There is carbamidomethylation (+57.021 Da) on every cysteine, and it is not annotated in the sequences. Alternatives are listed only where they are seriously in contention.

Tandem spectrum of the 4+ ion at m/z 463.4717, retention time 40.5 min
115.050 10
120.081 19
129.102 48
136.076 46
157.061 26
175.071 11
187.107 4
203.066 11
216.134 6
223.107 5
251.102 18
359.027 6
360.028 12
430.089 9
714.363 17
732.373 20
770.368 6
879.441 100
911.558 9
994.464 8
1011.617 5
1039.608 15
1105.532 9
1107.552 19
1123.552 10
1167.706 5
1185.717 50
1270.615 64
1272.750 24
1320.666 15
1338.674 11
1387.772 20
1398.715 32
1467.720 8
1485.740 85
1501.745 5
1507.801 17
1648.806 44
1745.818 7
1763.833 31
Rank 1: SDYSKYLDSRRAQDF
Assignment confidence: 99%
Mods: none
Chemical formula: C80H119N23O28
Theoretical neutral mass: 1849.8595 Da
Matched intensity: 59%
Bond coverage: 8 of 14
Precursor neutral mass: 1849.858 Da
Residues whose order the peaks leave open: S9-F15
Identified fragments: y7 879.441 | y12 1485.740 | y10 1270.615 | Y immonium 136.076 | y13 1648.806 | y11 1398.715 | y14 1763.833 | y9 1107.552 | F immonium 120.081 | YS internal 251.102 | a2 175.071 | b2 203.066 | y8 994.464 | y12-H2O 1467.720 | y14-H2O 1745.818 | SK internal 216.134 | YS-CO internal 223.107

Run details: The study covers Homo sapiens and Mus musculus. The peptides were not produced by a protease digestion step. Which instrument? Q Exactive.